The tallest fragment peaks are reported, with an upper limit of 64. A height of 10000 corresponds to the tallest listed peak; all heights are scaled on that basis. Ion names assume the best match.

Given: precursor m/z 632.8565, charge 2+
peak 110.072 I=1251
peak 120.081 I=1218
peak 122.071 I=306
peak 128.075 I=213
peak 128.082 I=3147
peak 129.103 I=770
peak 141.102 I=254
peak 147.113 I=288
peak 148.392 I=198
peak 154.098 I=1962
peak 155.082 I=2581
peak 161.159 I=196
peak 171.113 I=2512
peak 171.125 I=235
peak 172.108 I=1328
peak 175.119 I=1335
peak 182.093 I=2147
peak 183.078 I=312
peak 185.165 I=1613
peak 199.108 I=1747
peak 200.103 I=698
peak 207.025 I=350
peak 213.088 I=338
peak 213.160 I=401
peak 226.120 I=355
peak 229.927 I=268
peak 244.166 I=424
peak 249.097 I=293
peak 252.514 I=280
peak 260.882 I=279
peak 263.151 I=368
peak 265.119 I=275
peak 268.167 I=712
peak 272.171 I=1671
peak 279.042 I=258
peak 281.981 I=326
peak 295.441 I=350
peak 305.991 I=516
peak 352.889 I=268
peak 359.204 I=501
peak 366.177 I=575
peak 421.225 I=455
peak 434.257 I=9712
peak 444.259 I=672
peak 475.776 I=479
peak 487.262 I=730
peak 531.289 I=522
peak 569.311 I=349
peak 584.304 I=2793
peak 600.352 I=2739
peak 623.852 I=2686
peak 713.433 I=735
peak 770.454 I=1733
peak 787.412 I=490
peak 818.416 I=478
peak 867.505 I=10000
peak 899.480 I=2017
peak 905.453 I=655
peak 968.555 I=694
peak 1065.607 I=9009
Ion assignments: 175.119 -> y1 +R, 272.171 -> y2 +P, 359.204 -> y3 +S, 487.262 -> y4 +Q, 600.352 -> y5 +L, 713.433 -> y6 +L, 770.454 -> y7 +G, 867.505 -> y8 +P, 434.257 -> y8^2, 968.555 -> y9 +T, 1065.607 -> y10 +P, 200.103 -> b2 +QA, 475.776 -> y9-H2O^2, 182.093 -> b2-H2O, 183.078 -> b2-NH3, 172.108 -> a2, 623.852 -> parent-H2O^2, 155.082 -> int PG, 171.113 -> int GL, 199.108 -> int PT, 268.167 -> int PGL
Leading candidate: QAPTPGLLQSPR
ID confidence: 99%
Not ruled out: nothing close
Modifications: none
Formula: C55H93N17O17
Bond coverage: 10 of 11
Organism: Homo sapiens
Observed mass: 1263.698 Da
Residues the ladder does not order: Q1-A2

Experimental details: Sample source (organism): Homo sapiens. Tandem mass spectra were obtained by HCD.